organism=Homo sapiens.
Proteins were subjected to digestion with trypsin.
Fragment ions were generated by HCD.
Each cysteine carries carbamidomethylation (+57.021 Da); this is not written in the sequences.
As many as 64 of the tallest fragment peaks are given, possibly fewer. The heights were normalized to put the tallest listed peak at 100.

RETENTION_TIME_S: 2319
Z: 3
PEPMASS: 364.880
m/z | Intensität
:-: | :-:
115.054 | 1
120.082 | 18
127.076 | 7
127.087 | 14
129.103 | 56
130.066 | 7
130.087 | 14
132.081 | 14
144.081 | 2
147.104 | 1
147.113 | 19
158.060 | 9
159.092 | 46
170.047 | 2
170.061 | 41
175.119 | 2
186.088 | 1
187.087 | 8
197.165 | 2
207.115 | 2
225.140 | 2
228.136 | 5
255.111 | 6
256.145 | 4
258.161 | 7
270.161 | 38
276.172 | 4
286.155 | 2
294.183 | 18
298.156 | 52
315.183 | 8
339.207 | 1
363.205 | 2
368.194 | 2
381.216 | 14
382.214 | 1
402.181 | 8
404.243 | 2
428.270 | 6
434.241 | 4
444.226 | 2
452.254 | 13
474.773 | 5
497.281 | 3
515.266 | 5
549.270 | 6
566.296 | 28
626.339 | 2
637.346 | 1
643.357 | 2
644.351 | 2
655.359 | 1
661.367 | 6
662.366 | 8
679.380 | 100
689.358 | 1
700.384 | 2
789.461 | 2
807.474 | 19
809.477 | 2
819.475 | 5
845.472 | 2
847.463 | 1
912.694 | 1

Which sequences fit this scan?
* VWKINASFK | 0.99

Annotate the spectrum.
120.08 Imm-F
129.10 y1-H2O
130.09 y1-NH3
147.11 y1
159.09 Imm-W
186.09 int(NA)
228.14 int(IN)
258.16 a2
276.17 y2-H2O
286.16 b2
294.18 y2
315.18 int(WK)
363.21 y3-H2O
381.22 y3
404.24 y7^2+
428.27 int(WKI)
434.24 y4-H2O
452.25 y4
497.28 y8^2+
549.27 y5-NH3
566.30 y5
661.37 y6-H2O
679.38 y6
789.46 y7-H2O
807.47 y7

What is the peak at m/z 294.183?
m/z 294.183 represents y2, namely the last 2 residues (FK), charge 1+.